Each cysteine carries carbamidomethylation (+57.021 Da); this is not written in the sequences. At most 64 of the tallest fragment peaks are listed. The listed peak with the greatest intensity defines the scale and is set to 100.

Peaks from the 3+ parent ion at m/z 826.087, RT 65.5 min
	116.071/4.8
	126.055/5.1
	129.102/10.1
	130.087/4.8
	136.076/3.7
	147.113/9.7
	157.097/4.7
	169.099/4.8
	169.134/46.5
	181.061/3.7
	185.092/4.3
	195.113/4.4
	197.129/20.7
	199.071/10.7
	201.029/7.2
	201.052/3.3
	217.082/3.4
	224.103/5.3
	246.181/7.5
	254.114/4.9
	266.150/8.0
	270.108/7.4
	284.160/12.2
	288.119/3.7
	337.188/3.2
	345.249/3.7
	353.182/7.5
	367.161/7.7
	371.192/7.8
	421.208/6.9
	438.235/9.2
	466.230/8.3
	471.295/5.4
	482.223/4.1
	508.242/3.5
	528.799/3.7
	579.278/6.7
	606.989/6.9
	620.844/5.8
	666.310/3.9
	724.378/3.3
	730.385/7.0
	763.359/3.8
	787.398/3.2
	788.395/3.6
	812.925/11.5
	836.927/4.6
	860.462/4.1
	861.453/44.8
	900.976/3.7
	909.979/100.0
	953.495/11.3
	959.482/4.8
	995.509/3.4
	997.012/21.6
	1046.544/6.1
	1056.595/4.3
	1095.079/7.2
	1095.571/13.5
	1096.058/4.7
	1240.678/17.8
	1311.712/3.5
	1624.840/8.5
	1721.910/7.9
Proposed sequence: ESAPVSSPPPESAPSPVKEEEVVK
Estimated probability: 99%
Could also be: none close
Modified residues: none
Formula: C108H174N26O40
Bonds covered: 15 of 23
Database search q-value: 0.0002
Protein match: Uncharacterized protein (GEV33_013945, A0A8J6L5X4)
Protein positions: 281-304
Measured neutral mass: 2475.239 Da
Identified fragments: 147.113 [y1]; 246.181 [y2]; 345.249 [y3]; 860.462 [y7]; 1056.595 [y9]; 528.799 [y9++]; 1240.678 [y11]; 620.844 [y11++]; 1311.712 [y12]; 1624.840 [y15]; 812.925 [y15++]; 1721.910 [y16]; 861.453 [y16++]; 909.979 [y17++]; 953.495 [y18++]; 997.012 [y19++]; 1046.544 [y20++]; 1095.079 [y21++]; 730.385 [y21+++]; 217.082 [b2]; 288.119 [b3]; 129.102 [y1-H2O]; 130.087 [y1-NH3]; 900.976 [y17-H2O++]; 199.071 [b2-H2O]; 270.108 [b3-H2O]; 367.161 [b4-H2O]; 466.230 [b5-H2O]; 157.097 [int(SP-CO)]; 169.099 [int(AP)]; 169.134 [int(PV-CO)]; 185.092 [int(SP)]; 195.113 [int(PP)]; 197.129 [int(PV)]; 266.150 [int(PVS-H2O)]; 284.160 [int(PVS)]; 353.182 [int(APSP)]; 371.192 [int(PVSS)]; 421.208 [int(PPPE)]; 482.223 [int(PPESA)]; 508.242 [int(PPPES)]; 579.278 [int(PPPESA)]; 1095.571 [y21++ isotope]

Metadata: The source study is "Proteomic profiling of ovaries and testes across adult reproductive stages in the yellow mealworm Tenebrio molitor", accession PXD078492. The biological source of the sample is Tenebrio molitor. The study profiles the proteomes of adult yellow mealworm gonads to follow reproductive ageing. Ovaries and testes were taken from one eclosion cohort at 1, 20 and 50 days after eclosion: newly emerged adults, peak oviposition and post-peak. Sample conditions: material: ovary; time: 1 days post-eclosion. Digestion was done with trypsin. Acquired on Q Exactive HF with HCD.